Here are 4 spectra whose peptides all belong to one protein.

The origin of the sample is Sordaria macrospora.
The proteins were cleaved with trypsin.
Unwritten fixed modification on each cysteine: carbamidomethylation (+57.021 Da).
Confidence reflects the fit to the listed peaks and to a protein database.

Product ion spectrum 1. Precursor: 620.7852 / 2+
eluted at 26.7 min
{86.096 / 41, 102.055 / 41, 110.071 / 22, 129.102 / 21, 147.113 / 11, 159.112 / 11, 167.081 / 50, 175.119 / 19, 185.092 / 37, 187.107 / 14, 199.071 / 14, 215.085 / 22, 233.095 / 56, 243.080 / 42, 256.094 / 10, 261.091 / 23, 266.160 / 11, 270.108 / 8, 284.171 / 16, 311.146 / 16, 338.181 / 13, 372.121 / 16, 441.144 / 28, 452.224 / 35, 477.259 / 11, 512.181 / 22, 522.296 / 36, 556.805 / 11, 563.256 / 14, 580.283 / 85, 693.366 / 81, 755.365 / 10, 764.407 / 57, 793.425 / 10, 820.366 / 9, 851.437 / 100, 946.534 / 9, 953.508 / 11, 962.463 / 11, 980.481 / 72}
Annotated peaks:
851.437 y7
580.283 y4
693.366 y5
980.481 y8
764.407 y6
233.095 a2
243.080 b2-18
102.055 a1
86.096 imm L/I
452.224 y3
261.091 b2
175.119 y1
372.121 b3-18
563.256 y4-17
338.181 y2
962.463 y8-18
Candidates, best first:
* EMESAIQNYR (0.99)

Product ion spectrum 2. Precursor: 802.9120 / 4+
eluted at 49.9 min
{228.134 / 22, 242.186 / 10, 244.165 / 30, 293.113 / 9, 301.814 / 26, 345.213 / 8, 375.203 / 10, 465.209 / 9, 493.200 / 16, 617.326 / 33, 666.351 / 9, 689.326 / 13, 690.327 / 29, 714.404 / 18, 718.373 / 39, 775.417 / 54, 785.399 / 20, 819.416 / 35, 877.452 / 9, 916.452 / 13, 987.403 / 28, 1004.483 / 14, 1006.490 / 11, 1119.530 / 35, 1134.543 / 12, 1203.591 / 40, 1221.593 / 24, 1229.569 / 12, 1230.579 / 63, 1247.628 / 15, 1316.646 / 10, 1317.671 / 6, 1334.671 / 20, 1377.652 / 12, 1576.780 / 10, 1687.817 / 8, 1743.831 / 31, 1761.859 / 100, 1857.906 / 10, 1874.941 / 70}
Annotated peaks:
1761.859 y17
1874.941 y18
1230.579 y12-17
1203.591 b10-18
718.373 y7
1119.530 y11
819.416 y8
617.326 y6
1743.831 y17-18
244.165 y2
1221.593 b10
228.134 y4-18^2+
1334.671 b11
714.404 b6
1247.628 y12
1004.483 y10
916.452 b16-17^2+
1006.490 b8
242.186 b2
1316.646 b24-17^2+
1576.780 y15
1857.906 y18-17
293.113 EY internal
877.452 b7
1687.817 y16-17
345.213 y3
1317.671 b11-17
Candidates, best first:
* LKTELEYEQSILGQSELKDNATTGSQTPK (0.99)

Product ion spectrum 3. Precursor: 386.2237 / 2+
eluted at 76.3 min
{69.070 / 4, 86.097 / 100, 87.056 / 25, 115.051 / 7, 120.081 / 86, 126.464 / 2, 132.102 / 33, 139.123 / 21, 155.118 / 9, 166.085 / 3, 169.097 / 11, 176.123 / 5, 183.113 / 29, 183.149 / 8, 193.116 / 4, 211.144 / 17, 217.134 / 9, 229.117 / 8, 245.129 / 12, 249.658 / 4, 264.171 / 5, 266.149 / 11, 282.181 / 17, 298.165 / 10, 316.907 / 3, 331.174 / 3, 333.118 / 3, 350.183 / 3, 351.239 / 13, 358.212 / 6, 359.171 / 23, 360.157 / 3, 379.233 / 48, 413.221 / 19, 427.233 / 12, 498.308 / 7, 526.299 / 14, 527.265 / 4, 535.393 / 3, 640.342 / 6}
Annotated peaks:
86.097 imm L/I
120.081 imm F
379.233 b4
132.102 y1
87.056 imm N
359.171 PFN internal
413.221 PAPF internal
211.144 b2
282.181 b3
526.299 b5
351.239 a4
245.129 PF internal
169.097 PA internal
266.149 PAP internal
217.134 PF-28 internal
183.149 a2
229.117 y2-17
498.308 a5
640.342 b6
264.171 b3-18
Candidates, best first:
* IPAPFNL (0.95)

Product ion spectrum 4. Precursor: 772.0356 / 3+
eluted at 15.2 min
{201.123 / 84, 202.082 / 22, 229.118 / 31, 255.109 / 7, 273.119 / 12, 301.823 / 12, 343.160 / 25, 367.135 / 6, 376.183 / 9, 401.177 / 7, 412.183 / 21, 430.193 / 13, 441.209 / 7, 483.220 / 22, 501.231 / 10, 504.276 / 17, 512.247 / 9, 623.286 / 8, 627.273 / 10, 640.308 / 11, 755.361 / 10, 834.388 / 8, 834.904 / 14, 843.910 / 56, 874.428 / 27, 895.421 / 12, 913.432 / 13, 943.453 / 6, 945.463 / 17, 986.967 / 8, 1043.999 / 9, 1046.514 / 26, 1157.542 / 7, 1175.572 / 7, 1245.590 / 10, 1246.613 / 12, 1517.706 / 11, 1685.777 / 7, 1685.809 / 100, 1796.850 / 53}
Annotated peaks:
1685.809 y17
201.123 a2
1796.850 y18-17
229.118 b2
874.428 y8
1046.514 y10
343.160 b3
483.220 b5-18
202.082 NS internal
412.183 b4-18
504.276 y4
945.463 y9
834.904 y17-17^2+
430.193 b4
273.119 NSA internal
1517.706 y15
755.361 y7-18
627.273 PGDKND internal
1245.590 y12
501.231 b5
376.183 y3
512.247 PGDKN internal
1157.542 y11-17
441.209 PAGSQ internal
255.109 NSA-18 internal
401.177 NSAQ internal
Candidates, best first:
* DINSAQPAGSQAQTATPGDKNDK (0.99)

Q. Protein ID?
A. Uncharacterized protein (SMACR_07800, A0A8S8ZH30).

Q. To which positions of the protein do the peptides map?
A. DINSAQPAGSQAQTATPGDKNDK (408-430), EMESAIQNYR (571-580), LKTELEYEQSILGQSELKDNATTGSQTPK (590-618), IPAPFNL (1062-1068).

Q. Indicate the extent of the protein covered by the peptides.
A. The coverage comes to 69 of 1068 residues, or 6%.